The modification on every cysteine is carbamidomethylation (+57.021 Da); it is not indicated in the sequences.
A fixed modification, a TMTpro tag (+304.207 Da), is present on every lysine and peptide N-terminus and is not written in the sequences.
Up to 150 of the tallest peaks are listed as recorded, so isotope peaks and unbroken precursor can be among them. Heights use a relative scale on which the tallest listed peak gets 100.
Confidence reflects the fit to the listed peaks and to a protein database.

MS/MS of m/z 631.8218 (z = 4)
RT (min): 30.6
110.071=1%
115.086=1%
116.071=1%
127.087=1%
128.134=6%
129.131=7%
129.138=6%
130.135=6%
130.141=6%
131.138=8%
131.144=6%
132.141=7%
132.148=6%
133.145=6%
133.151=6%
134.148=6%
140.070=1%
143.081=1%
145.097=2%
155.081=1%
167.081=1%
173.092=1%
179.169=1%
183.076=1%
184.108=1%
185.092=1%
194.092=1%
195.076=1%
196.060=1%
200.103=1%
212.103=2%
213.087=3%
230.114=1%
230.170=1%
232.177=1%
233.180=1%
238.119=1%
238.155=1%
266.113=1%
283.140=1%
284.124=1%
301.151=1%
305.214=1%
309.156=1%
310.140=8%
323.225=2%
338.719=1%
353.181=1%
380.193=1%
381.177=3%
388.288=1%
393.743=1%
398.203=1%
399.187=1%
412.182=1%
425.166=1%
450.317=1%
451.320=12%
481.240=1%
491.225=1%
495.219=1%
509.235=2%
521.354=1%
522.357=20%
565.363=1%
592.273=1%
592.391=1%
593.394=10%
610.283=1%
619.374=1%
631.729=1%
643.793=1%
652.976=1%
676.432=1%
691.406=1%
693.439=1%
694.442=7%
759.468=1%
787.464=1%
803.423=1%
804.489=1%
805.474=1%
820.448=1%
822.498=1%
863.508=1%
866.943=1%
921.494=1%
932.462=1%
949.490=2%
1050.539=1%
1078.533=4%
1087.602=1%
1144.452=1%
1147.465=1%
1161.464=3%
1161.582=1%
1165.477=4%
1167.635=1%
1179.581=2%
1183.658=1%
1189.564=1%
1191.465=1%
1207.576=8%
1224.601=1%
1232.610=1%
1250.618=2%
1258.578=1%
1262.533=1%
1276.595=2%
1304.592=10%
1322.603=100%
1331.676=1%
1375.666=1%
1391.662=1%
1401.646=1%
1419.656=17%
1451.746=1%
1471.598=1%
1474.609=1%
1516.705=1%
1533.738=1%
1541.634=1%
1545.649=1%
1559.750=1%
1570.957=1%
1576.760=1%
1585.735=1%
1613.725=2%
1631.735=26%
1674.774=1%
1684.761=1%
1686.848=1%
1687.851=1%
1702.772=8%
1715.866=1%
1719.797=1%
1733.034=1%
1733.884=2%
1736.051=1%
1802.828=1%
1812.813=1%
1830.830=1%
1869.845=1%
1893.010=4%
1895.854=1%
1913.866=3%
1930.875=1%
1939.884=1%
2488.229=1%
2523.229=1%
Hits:
1. RTEEEEEDPPDAQTAAK - 0.99
PTMs: only the fixed ones; Chemical formula: C93[13C]14H172N24[15N]4O41; Calculated monoisotopic mass: 2523.2586 Da; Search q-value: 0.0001; Taxon: Rattus norvegicus
Ions assigned:
451.320  y1
522.357  y2
593.394  y3
694.442  y4
822.498  y5
691.406  b3
820.448  b4
949.490  b5
1078.533  b6
1207.576  b7
1322.603  b8
1419.656  b9
1516.705  b10
1631.735  b11
1702.772  b12
1830.830  b13
676.432  y4-18
338.719  y4-18^2
804.489  y5-18
805.474  y5-17
1087.602  y8-18
803.423  b4-17
932.462  b5-17
1189.564  b7-18
1304.592  b8-18
1401.646  b9-18
1613.725  b11-18
1684.761  b12-18
1812.813  b13-18
1913.866  b14-18
921.494  a5
1050.539  a6
1179.581  a7
1391.662  a9
1674.774  a12
1802.828  a13
115.086  int. AA-28
143.081  int. AA
145.097  int. TA-28
155.081  int. TA-18
173.092  int. TA
185.092  int. DP-28
200.103  int. AQ
212.103  int. QT-18
213.087  int. DP
230.114  int. QT
283.140  int. AQT-18
284.124  int. PDA
301.151  int. AQT
310.140  int. DPP
381.177  int. PPDA
412.182  int. PDAQ
425.166  int. DPPD
509.235  int. PPDAQ
610.283  int. PPDAQT
305.214  tag ion
128.134  tag reporter
129.131  tag reporter
129.138  tag reporter
130.135  tag reporter
130.141  tag reporter
131.138  tag reporter
131.144  tag reporter
132.141  tag reporter
132.148  tag reporter
133.145  tag reporter
133.151  tag reporter
134.148  tag reporter

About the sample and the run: Sample species: Rattus norvegicus. Conditions of this sample: material: hippocampus; time: aged (70 weeks old at start); tmt mix: ethanol gavage and water gavage rats; fraction: 3. Proteins were digested with trypsin. Data were collected on Q Exactive HF.